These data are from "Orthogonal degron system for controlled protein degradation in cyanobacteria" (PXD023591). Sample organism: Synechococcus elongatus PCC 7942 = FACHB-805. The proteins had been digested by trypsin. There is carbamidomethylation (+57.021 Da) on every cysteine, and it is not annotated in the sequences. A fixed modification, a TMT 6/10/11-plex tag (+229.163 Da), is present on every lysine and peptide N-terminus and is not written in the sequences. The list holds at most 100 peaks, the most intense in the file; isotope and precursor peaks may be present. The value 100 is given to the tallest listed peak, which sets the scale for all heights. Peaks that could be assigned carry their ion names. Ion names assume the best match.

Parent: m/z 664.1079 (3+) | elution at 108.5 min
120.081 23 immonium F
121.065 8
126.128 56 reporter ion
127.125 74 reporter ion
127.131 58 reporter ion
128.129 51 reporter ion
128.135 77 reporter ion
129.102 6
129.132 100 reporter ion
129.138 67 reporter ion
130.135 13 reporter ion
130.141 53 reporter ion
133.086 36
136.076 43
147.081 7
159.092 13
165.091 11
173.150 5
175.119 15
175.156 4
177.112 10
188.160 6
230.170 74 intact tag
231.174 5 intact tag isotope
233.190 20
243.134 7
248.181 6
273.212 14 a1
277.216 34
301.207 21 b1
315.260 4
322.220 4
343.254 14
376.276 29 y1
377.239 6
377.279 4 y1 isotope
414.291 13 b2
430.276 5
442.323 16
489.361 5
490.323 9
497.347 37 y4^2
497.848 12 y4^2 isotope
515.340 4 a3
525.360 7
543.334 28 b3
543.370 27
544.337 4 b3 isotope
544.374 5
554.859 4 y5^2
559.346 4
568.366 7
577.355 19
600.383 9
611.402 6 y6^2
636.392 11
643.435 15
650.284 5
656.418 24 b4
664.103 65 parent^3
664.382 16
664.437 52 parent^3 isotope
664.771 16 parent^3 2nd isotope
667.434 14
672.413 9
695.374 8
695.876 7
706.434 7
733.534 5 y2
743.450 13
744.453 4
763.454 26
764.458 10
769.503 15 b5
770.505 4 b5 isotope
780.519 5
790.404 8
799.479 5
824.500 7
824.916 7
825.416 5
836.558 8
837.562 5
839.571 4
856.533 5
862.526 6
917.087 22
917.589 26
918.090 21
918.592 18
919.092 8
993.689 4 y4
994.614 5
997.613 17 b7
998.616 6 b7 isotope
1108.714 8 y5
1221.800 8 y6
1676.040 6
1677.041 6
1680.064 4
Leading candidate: ALELILDFLKK
Confidence: 90%
Precursor error: +8.6 ppm | Explained intensity: 60% | Order taken from the database: F8-L9